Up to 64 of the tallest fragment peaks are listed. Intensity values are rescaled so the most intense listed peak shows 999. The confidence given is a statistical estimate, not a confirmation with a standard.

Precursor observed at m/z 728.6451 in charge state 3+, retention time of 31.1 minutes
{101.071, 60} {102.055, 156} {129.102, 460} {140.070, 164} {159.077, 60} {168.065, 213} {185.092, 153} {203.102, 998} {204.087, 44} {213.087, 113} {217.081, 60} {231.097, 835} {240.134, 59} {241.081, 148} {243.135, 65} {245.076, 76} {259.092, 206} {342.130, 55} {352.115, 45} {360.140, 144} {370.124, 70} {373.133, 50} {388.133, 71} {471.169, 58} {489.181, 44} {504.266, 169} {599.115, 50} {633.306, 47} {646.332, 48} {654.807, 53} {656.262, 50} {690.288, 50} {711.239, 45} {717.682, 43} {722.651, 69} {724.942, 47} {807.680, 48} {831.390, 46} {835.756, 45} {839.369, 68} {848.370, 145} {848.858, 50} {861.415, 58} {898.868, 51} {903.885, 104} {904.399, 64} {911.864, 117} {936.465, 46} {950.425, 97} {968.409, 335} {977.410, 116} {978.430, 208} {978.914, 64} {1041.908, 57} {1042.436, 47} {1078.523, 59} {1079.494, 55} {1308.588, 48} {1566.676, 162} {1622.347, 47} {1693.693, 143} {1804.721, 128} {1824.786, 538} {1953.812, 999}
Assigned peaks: 102.055 [immonium E]; 203.102 [a(2)]; 213.087 [b(2)-H2O]; 217.081 [int. ES]; 231.097 [b(2)]; 241.081 [int. EE-H2O]; 243.135 [y(2)-H2O]; 245.076 [int. DE]; 259.092 [int. EE]; 342.130 [b(3)-H2O]; 360.140 [b(3)]; 370.124 [int. EEE-H2O]; 388.133 [int. EEE]; 471.169 [b(4)-H2O]; 489.181 [b(4)]; 504.266 [y(4)]; 633.306 [y(5)]; 654.807 [y(11)^2]; 722.651 [precursor-H2O^3]; 839.369 [y(14)-H2O^2]; 848.370 [y(14)^2]; 903.885 [y(15)-H2O^2]; 904.399 [y(15)-NH3^2]; 950.425 [y(8)]; 968.409 [y(16)-H2O^2]; 977.410 [y(16)^2]; 1078.523 [y(9)]; 1566.676 [y(13)]; 1824.786 [y(15)]; 1953.812 [y(16)]
Top hit: TEEEEEETEKESTEKDEL - very high
Modified residues: none
Error: +0.4 ppm
Bonds covered: 9 of 17
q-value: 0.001
Protein: Endoplasmin (Hsp90b1, P08113)
Species: Mus musculus
Stretches of unproven order: T1-E2, T8-E9, E11-T13, K15-L18

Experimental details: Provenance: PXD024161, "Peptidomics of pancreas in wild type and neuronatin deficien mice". The sample was prepared from Mus musculus. The study asks whether loss of the imprinted gene neuronatin (Nnat) changes the processing of insulin and other bioactive peptides in the pancreas. Pancreas peptidomes from wild type littermates and Nnat-deficient mice carrying a paternal null allele were compared. Sample details: material: pancreas; extract: peptides, guanidine HCl extraction and solid phase extraction, reduced and alkylated. There was no protease digestion in this experiment. Spectrometer: Q Exactive.